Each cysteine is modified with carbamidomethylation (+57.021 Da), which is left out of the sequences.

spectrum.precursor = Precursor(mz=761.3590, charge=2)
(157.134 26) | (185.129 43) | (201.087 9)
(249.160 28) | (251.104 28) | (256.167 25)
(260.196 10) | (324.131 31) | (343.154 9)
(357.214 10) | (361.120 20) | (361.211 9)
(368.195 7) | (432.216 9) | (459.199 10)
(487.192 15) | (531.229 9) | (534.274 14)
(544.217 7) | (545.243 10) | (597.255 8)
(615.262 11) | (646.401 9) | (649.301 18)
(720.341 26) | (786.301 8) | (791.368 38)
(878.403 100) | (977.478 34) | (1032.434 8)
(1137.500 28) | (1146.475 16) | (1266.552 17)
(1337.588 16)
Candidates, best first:
- IAAECVSAADNCLK	very strong, 99%
Formula: C61H104N18O23S2
Theoretical neutral mass: 1520.6963 Da
Precursor error: +4.7 ppm
Cleavages seen: 10 of 13
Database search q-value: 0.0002
Ion assignments:
(157.134 26) (a2) | (185.129 43) (b2) | (201.087 9) (internal-AE)
(249.160 28) (?) | (251.104 28) (?) | (256.167 25) (b3)
(260.196 10) (y2) | (324.131 31) (?) | (343.154 9) (?)
(357.214 10) (?) | (361.120 20) (internal-AEC) | (361.211 9) (?)
(368.195 7) (?) | (432.216 9) (?) | (459.199 10) (?)
(487.192 15) (?) | (531.229 9) (?) | (534.274 14) (y4)
(544.217 7) (?) | (545.243 10) (b5) | (597.255 8) (?)
(615.262 11) (?) | (646.401 9) (?) | (649.301 18) (y5)
(720.341 26) (y6) | (786.301 8) (?) | (791.368 38) (y7)
(878.403 100) (y8) | (977.478 34) (y9) | (1032.434 8) (?)
(1137.500 28) (y10) | (1146.475 16) (?) | (1266.552 17) (y11)
(1337.588 16) (y12)

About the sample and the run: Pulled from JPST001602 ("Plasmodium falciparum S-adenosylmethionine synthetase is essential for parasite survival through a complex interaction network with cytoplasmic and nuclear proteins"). Sample conditions: organism: Plasmodium falciparum; strain: NF54; extract: streptavidin pull-down of biotinylated proteins; method: nanoLC-MS/MS Orbitrap Exploris 480 DDA positive mode. The proteins underwent trypsin digestion. For these spectra the fragmentation method was HCD.